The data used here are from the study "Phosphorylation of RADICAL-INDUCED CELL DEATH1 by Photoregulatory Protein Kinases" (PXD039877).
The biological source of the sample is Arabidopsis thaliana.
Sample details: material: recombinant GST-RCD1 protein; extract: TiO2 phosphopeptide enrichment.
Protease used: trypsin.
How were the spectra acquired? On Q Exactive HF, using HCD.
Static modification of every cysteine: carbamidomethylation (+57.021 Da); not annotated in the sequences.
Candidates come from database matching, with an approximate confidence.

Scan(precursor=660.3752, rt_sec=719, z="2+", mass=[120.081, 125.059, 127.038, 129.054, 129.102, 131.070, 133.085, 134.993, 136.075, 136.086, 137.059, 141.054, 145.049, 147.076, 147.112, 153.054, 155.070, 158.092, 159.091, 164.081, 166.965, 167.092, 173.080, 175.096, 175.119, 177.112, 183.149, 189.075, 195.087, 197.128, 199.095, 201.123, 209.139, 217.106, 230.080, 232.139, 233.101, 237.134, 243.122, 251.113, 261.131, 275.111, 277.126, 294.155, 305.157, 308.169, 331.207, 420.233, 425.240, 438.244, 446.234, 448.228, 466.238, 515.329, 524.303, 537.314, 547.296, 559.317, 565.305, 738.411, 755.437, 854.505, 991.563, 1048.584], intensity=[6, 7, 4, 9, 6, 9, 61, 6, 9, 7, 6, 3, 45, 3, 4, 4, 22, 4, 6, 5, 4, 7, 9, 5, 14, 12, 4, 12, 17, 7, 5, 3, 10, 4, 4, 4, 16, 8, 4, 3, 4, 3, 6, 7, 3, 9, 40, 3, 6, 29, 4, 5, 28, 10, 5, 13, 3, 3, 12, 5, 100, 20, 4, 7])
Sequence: ASLGHVPVLDVGR
Reliability: confident
Competing matches: nothing close
PTMs: none
Molecular formula: C58H98N18O17
Theoretical neutral mass: 1318.7357 Da
Bonds covered: 9 of 12
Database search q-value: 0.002
Precursor neutral mass: 1318.736 Da
Specificity: one end was not made by the enzyme
Order not fixed by the main ion series: A1-L3, P7-V8
Marked peaks: [(755.437, "y7"), (331.207, "y3"), (438.244, "a5"), (466.238, "b5"), (854.505, "y8"), (175.119, "y1"), (537.314, "a6"), (565.305, "b6"), (308.169, "LGH internal"), (294.155, "GHV internal"), (1048.584, "y10"), (425.240, "PVLD internal"), (448.228, "b5-H2O"), (738.411, "y7-NH3"), (524.303, "PVLDV internal"), (158.092, "y1-NH3"), (446.234, "y4"), (991.563, "y9"), (232.139, "y2"), (547.296, "b6-H2O"), (559.317, "y5")]